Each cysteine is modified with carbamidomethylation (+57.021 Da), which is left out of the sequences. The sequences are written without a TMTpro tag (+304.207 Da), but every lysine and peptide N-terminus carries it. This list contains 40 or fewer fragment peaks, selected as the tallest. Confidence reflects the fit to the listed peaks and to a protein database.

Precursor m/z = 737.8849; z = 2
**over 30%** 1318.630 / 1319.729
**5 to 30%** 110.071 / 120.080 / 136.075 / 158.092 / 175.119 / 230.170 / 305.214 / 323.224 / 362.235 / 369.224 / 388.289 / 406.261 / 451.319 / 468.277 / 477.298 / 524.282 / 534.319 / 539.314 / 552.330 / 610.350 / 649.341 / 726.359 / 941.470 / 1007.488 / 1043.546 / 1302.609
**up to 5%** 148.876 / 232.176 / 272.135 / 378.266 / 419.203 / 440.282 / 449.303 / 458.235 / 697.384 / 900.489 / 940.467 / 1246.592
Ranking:
1) YAASENVFNR (99%)
PTMs: only the fixed ones; Calculated monoisotopic mass: 1473.7537 Da; Intensity explained: 27%; Backbone bonds with an ion: 7 of 9; Protein's organism: Mus musculus; Neutral mass: 1473.755 Da
Matched peaks: 175.12 y(1), 649.34 y(5), 1007.49 y(9), 468.28 b(1), 539.31 b(2), 610.35 b(3), 697.38 b(4), 940.47 b(6), 158.09 y(1)-NH3, 272.14 y(2)-NH3, 419.20 y(3)-NH3, 440.28 a(1), 120.08 F immonium, 136.08 Y immonium, 305.21 intact tag

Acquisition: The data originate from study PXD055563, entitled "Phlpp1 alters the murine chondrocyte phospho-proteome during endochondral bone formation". The sample was obtained from Mus musculus. Sample conditions: material: chondrocytes; extract: total protein (unenriched); fraction: 01. Proteins were proteolysed with trypsin. The mass spectrometer was Orbitrap Fusion Lumos.